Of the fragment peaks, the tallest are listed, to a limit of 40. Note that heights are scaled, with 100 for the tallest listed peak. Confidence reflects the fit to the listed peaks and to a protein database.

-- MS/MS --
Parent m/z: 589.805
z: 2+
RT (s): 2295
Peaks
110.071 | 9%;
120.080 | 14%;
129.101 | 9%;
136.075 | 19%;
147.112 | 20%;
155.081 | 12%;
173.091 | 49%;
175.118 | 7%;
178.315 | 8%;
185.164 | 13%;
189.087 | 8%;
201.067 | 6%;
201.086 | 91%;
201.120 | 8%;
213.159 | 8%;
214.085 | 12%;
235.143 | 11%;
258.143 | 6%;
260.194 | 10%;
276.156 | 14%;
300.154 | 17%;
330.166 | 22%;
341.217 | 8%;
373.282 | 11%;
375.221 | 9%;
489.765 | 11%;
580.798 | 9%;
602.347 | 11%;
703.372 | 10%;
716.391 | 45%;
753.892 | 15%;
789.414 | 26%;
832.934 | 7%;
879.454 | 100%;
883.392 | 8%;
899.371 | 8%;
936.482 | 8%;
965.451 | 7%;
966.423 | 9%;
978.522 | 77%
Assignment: AEVYNNLVEK
Conf.: 0.99
Modified residues: none
Theoretical neutral mass: 1177.5979 Da
Cleavages seen: 7 of 9
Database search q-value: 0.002
Neutral mass: 1177.595 Da
Cleavage: one end was not made by the enzyme
Stretches of unproven order: A1-E2, N6-L7
Marked peaks: 879.45 = y7 | 201.09 = b2 | 978.52 = y8 | 173.09 = a2 | 716.39 = y6 | 147.11 = y1 | 136.08 = Imm-Y | 300.15 = b3 | 276.16 = y2 | 185.16 = LV-CO internal | 489.77 = y8++ | 602.35 = y5 | 580.80 = precursor-H2O++ | 129.10 = y1-H2O | 375.22 = y3 | 213.16 = LV internal | 258.14 = y2-H2O

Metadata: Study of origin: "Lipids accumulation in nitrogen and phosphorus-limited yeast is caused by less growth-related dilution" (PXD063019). Species in the dataset: Yarrowia lipolytica and Rhodotorula toruloides. Sample conditions: strain: IFO0880; material: cells; method: label-free data-dependent acquisition, Orbitrap Fusion Lumos. The sample was digested using trypsin. Fragment ions were generated by HCD.